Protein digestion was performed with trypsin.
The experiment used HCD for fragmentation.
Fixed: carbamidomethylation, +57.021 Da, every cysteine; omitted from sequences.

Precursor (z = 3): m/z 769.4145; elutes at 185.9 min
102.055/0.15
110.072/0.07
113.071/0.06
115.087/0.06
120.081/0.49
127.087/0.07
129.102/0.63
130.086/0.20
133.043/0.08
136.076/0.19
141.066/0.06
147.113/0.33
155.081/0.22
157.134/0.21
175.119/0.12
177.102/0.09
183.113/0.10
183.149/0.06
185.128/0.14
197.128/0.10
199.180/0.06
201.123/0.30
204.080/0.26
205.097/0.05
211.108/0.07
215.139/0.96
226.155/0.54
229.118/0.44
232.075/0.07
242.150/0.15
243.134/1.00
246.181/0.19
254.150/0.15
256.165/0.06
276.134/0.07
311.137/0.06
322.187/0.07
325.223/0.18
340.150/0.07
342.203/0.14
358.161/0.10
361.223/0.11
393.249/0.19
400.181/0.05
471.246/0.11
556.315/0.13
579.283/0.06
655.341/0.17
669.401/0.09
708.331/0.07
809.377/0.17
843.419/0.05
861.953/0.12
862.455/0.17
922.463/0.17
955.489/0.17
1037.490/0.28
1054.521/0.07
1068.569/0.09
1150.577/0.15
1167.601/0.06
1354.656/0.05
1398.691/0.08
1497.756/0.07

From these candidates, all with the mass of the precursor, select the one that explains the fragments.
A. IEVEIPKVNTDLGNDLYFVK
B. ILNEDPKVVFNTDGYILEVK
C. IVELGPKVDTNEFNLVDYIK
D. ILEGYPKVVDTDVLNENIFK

A
The counts of b and y ions that match are 14 for A, 2 for B, 2 for C and 1 for D.

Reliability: 0.99
Explained peaks:
147.11  y1
246.18  y2
393.25  y3
197.13  y3²⁺
556.32  y4
669.40  y5
955.49  y8
1068.57  y9
1398.69  y12
1497.76  y13
861.95  y15²⁺
243.13  b2
342.20  b3
471.25  b4
129.10  y1-H2O
130.09  y1-NH3
215.14  a2
201.12  internal EV-CO
211.11  internal EV-H2O
226.16  internal PK
229.12  internal EV
311.14  internal YF
325.22  internal PKV
340.15  internal EVE-H2O
358.16  internal EVE
400.18  internal DLGN
655.34  internal PKVNTD
102.06  E immonium
120.08  F immonium
136.08  Y immonium
862.46  y15²⁺ iso1